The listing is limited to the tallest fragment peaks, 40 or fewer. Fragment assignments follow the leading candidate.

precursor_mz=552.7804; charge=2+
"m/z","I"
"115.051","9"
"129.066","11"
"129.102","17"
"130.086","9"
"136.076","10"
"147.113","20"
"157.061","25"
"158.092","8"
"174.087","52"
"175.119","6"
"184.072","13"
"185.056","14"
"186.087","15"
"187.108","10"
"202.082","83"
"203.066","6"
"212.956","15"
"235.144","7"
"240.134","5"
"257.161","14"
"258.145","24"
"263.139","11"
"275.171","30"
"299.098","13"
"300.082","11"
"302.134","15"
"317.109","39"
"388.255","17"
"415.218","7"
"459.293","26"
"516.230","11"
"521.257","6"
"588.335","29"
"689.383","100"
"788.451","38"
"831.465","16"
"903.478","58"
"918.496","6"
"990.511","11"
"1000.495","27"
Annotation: 147.113 -> y1 +K; 275.171 -> y2 +Q; 388.255 -> y3 +I; 459.293 -> y4 +A; 588.335 -> y5 +E; 689.383 -> y6 +T; 788.451 -> y7 +V; 903.478 -> y8 +D; 990.511 -> y9 +S; 202.082 -> b2 +NS; 317.109 -> b3 +D; 129.102 -> y1-18; 130.086 -> y1-17; 257.161 -> y2-18; 258.145 -> y2-17; 184.072 -> b2-18; 185.056 -> b2-17; 299.098 -> b3-18; 300.082 -> b3-17; 174.087 -> a2; 203.066 -> internal-SD; 302.134 -> internal-SDV; 415.218 -> internal-TEAI
Candidate: NSDVTEAIQK
Certainty: 99%
PTMs: none; Molecular formula: C45H77N13O19; Monoisotopic mass: 1103.5459 Da; Error: +0.3 ppm; Intensity explained: 77%; Cleavages seen: 9 of 9; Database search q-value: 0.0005; Measured neutral mass: 1103.546 Da; Order not shown by the fragments: none

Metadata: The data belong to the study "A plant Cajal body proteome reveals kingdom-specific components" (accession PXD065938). The sample was sourced from Nicotiana benthamiana. Sample conditions: material: leaf; extract: streptavidin-enriched biotinylated proteins; treatment: biotin labelling; method: Q Exactive HF, top7; pooled peak list. Peptides were generated by digestion with trypsin. Fragments with a clear isotope pattern were recalculated as singly charged ions.